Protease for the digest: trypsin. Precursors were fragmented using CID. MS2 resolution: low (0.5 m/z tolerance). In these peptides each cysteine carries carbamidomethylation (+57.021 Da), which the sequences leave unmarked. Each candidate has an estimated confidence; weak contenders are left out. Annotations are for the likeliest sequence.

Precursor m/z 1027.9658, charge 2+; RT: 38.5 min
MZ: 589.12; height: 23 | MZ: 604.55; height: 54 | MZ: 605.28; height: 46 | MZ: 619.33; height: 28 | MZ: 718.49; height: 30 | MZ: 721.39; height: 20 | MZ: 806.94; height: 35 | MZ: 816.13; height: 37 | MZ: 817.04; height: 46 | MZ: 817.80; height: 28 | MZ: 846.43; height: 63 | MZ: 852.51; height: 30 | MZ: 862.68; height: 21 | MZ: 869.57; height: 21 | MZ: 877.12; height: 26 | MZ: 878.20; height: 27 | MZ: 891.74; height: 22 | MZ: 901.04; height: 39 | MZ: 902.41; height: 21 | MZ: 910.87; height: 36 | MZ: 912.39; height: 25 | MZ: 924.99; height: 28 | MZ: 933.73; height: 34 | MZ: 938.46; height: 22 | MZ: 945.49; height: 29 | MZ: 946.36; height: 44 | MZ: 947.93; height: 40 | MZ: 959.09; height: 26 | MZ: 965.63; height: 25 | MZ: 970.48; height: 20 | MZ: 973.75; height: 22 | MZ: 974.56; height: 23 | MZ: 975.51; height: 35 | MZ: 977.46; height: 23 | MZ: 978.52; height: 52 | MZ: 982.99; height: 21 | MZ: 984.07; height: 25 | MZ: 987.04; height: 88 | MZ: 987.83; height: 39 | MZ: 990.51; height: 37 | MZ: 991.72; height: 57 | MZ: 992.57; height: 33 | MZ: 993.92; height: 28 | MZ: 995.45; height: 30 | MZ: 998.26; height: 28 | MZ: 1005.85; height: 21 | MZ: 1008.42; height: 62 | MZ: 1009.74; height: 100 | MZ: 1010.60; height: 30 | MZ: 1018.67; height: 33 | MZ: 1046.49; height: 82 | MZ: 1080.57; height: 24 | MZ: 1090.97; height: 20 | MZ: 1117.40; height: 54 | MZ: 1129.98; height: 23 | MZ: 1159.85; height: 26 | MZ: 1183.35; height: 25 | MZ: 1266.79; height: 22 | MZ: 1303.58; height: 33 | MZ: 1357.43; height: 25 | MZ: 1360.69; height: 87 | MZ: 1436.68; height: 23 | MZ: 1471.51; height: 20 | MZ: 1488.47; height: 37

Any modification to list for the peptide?
None.

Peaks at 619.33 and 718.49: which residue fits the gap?
Difference 99.16, in line with valine (V) (residue mass 99.07).

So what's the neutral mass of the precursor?
Taking the proton mass 1.00728 off the m/z and then multiplying by 2 gives 2053.917 Da.

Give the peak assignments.
619.33,y_5
718.49,y_6 +V
846.43,y_7 +Q
975.51,y_8 +E
1046.49,y_9 +A
1117.40,y_10 +A
1303.58,y_12 +GE
1360.69,y_13 +G
1488.47,y_14 +Q
938.46,b_9
1080.57,b_11 +AA
1436.68,b_14 +EQV
1018.67,p-H2O++

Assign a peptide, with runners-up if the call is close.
{"STQSYQGGEAAEQVEVTDR": "99%"}